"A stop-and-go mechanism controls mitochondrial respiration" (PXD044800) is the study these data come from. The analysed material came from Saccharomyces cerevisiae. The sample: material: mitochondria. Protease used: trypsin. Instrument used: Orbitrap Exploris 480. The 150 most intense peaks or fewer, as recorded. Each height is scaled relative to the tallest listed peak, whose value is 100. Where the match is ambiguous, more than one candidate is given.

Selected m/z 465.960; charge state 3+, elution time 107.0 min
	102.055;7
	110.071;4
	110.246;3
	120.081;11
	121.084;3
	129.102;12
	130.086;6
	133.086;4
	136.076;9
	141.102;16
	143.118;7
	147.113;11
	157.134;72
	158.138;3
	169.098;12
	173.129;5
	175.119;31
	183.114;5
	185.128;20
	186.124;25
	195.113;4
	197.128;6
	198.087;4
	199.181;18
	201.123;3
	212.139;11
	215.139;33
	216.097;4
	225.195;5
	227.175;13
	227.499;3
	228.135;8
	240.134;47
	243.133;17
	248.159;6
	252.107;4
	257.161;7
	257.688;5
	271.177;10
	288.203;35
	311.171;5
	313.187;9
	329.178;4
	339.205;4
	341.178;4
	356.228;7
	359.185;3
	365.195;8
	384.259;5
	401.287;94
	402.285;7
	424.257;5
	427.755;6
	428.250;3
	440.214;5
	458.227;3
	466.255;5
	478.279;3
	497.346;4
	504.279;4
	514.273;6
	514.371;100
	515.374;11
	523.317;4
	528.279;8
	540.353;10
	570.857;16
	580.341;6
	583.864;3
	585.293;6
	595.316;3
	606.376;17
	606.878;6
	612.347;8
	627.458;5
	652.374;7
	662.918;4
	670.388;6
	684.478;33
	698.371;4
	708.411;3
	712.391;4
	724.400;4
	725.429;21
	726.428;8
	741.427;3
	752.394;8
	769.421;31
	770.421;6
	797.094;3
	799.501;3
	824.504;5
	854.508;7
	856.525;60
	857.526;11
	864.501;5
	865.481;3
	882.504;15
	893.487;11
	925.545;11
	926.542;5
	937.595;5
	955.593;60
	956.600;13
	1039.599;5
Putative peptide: ALAK(cam)VGDGLLLIR (confidence 0.75)
Assigned peaks: 157.134 a2, 158.138 a2 isotope, 175.119 y1, 185.128 b2, 199.181 internal LL-CO, 212.139 b4-H2O^2, 227.175 internal LL, 257.161 internal AK(cam), 257.688 y4^2, 271.177 y2-NH3, 288.203 y2, 356.228 internal AK(cam)V, 384.259 y3-NH3, 401.287 y3, 424.257 b4-NH3, 497.346 y4-NH3, 514.371 y4, 515.374 y4 isotope, 540.353 b5, 570.857 y10^2, 580.341 b6-NH3, 606.376 y11^2, 606.878 y11^2 isotope, 627.458 y5, 662.918 y12^2, 684.478 y6, 712.391 b7, 741.427 a8, 752.394 b8-NH3, 769.421 b8, 770.421 b8 isotope, 799.501 y7, 854.508 a9, 856.525 y8, 857.526 y8 isotope, 864.501 b9-H2O, 865.481 b9-NH3, 882.504 b9, 955.593 y9, 956.600 y9 isotope